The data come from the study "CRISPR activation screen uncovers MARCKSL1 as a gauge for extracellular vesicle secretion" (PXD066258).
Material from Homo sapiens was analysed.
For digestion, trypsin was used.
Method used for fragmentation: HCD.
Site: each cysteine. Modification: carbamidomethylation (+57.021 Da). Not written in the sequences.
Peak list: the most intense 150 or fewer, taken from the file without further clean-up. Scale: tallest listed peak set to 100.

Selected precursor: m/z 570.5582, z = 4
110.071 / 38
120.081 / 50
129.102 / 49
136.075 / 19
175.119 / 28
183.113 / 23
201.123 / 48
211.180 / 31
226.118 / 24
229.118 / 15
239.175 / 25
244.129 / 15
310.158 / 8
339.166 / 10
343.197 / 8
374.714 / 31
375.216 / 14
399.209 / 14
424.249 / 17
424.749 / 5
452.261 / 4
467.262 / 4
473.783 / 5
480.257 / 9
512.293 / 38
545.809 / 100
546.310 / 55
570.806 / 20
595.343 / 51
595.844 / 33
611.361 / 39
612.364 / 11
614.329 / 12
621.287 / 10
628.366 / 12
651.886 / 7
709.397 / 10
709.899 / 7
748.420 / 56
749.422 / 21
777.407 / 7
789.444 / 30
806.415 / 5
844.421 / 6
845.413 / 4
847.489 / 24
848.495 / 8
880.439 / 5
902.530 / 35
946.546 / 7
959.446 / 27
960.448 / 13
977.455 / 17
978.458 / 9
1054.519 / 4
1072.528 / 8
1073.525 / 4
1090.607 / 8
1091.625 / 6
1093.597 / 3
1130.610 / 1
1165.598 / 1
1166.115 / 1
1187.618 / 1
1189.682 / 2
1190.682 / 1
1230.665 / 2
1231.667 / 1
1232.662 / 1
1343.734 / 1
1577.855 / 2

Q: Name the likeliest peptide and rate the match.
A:
1) EVQKFTEDLVGSVVHVLSHR (0.99)

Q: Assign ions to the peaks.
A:
ion	m/z
y1	175.119
y3	399.209
y4	512.293
y5	611.361
y6	748.420
y6^2	374.714
y7	847.489
y7^2	424.249
y8^2	473.783
y10	1090.607
y10^2	545.809
y11	1189.682
y11^2	595.343
y12^2	651.886
y13^2	709.397
b2	229.118
b8	977.455
b3-H2O	339.166
b4-H2O	467.262
b5-H2O	614.329
b7-H2O	844.421
b8-H2O	959.446
b9-H2O	1072.528
a2	201.123
internal-VGS-H2O	226.118
internal-VGS	244.129
internal-VGSV	343.197
imm H	110.071
imm F	120.081
y6^2 iso1	375.216
y7^2 iso1	424.749
y10^2 iso1	546.310
y11^2 iso1	595.844
y5 iso1	612.364
y13^2 iso1	709.899
y6 iso1	749.422
y7 iso1	848.495
b8-H2O iso1	960.448
b8 iso1	978.458
b9-H2O iso1	1073.525
y11 iso1	1190.682

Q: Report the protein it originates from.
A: MTOR-associated protein MEAK7 (MEAK7, Q6P9B6), residues 125 to 144.

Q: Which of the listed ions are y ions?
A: y1, y3, y4, y5, y6, y7, y8, y10, y11, y12 and y13.

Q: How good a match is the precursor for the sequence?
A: The computed m/z is 570.5590; the error is therefore -1.4 ppm.